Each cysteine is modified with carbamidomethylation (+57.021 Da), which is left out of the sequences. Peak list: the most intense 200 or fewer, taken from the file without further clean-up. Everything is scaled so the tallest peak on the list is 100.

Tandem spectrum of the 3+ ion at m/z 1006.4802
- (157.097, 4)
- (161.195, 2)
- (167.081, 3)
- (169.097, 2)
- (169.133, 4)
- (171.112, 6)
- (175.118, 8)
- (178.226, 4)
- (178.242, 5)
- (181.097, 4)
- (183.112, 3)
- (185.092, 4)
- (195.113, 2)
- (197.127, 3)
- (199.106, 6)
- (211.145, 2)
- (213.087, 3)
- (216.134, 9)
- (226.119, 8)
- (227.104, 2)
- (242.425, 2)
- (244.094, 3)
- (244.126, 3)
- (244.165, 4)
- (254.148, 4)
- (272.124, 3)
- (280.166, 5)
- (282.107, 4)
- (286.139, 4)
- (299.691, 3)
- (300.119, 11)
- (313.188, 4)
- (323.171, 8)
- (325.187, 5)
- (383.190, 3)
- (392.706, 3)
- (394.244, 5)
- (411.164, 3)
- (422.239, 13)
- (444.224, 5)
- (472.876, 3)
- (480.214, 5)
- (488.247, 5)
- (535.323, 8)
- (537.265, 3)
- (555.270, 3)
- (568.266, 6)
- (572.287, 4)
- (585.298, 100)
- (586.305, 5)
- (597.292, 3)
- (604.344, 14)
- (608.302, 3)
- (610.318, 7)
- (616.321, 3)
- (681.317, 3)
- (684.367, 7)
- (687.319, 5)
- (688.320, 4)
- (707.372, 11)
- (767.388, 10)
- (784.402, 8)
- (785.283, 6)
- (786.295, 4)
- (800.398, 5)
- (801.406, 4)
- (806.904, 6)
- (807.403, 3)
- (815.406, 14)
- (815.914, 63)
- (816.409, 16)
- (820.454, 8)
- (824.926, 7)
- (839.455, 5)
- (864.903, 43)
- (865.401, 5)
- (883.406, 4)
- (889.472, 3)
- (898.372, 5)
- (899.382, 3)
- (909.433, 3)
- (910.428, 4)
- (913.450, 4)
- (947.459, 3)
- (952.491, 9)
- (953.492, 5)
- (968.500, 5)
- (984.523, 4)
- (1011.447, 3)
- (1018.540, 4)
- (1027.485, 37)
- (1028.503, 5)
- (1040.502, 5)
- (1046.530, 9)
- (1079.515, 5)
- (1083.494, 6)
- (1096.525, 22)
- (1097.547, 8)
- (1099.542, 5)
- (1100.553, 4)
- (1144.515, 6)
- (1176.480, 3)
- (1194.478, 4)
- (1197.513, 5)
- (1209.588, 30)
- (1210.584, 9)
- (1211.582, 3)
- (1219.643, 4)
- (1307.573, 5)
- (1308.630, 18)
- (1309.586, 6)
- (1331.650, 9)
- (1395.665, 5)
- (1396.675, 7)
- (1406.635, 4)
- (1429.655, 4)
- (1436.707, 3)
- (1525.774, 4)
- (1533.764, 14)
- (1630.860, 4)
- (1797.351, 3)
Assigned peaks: 1396.675 (b(14) 13C) | 785.283 (y(6)) | 839.455 (b(9)) | 1099.542 (y(10)-H3PO4) | 444.224 (y(4)-H3PO4) | 898.372 (y(7)) | 800.398 (y(7)-H3PO4) | 1307.573 (y(11)-H2O) | 1395.665 (b(14)) | 968.500 (b(10)) | 1197.513 (y(10)) | 687.319 (y(6)-H3PO4) | 1079.515 (b(11)-NH3) | 1100.553 (y(10)-H3PO4 13C) | 572.287 (y(5)-H3PO4) | 313.188 (y(3)-H3PO4) | 984.523 (y(9)-H3PO4) | 1406.635 (y(12)-H2O) | 688.320 (y(6)-H3PO4 13C) | 801.406 (y(7)-H3PO4 13C) | 244.165 (y(2)) | 157.097 (y(3)-H3PO4 2+) | 272.124 (b(3)) | 1011.447 (y(8)) | 244.126 (b(5) 2+) | 899.382 (y(7) 13C) | 411.164 (y(3))
Shortlist:
1. DGVSKPVGVEQPSDPTVQDALLDQMS[Phospho]PK (very likely, 90%)
PTMs: phosphorylation on S26; Chemical formula: C125H206N33O49PS; Monoisotopic mass: 3016.4100 Da; Mass error: +2.9 ppm; Measured neutral mass: 3016.419 Da; Order not fixed by the main ion series: D1-V3, S4-K5, P6-V9, Q11-D14, P15-Q18, D19-A20, D23-M25, P27-K28

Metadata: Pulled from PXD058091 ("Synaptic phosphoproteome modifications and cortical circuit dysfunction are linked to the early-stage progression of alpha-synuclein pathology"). Organism of origin: Mus musculus. Sample details: strain: C57; material: sensorimotor cortex homogenate; treatment: alpha-synuclein preformed fibrils; time: 3 months post-injection; extract: phosphopeptide enrichment (PolyMAC). Digestion: trypsin. The spectra come from Orbitrap Fusion Lumos, and fragmentation was by HCD.